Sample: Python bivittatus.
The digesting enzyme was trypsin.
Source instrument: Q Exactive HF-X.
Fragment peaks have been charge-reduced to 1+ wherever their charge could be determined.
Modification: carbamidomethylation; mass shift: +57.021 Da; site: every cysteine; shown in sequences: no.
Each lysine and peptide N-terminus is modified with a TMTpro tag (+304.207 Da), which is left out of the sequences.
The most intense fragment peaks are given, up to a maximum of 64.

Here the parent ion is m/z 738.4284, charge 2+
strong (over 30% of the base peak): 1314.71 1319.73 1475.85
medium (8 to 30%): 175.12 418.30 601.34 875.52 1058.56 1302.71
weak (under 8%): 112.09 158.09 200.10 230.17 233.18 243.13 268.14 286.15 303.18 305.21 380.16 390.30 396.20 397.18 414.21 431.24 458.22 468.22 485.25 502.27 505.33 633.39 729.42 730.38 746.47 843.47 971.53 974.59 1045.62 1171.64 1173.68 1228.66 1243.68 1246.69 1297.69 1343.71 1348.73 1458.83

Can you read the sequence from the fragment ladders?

Neutral mass 1474.842 Da (precursor m/z 738.4284, 2+).

Series: y; read from: C-terminus; start: water plus a proton (19.018):
y1 175.12: +156.10 = R
y2 303.18: +128.06 = Q
y3 431.24: +128.06 = Q
y4 502.27: +71.03 = A
y5 601.34: +99.07 = V
y6 730.38: +129.04 = E
y7 843.47: +113.09 = L/I
y8 971.53: +128.06 = Q
y9 1058.56: +87.03 = S
Remaining mass between the last y ion and MH+: 417.29 = L/I with the terminal +304.21

b series (read from the N-terminus; start 1.007, a proton):
b1 418.30: +417.29 = L/I with the terminal +304.21
b2 505.33: +87.03 = S
b3 633.39: +128.06 = Q
b4 746.47: +113.08 = L/I
b5 875.52: +129.05 = E
b6 974.59: +99.07 = V
b7 1045.62: +71.03 = A
b8 1173.68: +128.06 = Q
Gap between the last b ion and the whole peptide (MH+, less water): 284.16 = maybe Q + R; order not shown

The assignment is ISQLEVAQQR, and calculation gives its mass as 1474.843 Da. The ladders do not distinguish L from I.

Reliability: very high
What each peak is: [(1475.85, "precursor"), (1058.56, "y9"), (875.52, "b5"), (418.30, "b1"), (601.34, "y5"), (175.12, "y1"), (390.30, "a1"), (305.21, "tag ion"), (633.39, "b3"), (746.47, "b4"), (974.59, "b6"), (1045.62, "b7"), (843.47, "y7"), (502.27, "y4"), (286.15, "y2-NH3"), (971.53, "y8"), (730.38, "y6"), (505.33, "b2"), (158.09, "y1-NH3"), (303.18, "y2"), (431.24, "y3"), (458.22, "int SQLE"), (414.21, "y3-NH3"), (729.42, "precursor-H2O++"), (1173.68, "b8"), (112.09, "Imm-R-NH3"), (485.25, "y4-NH3")]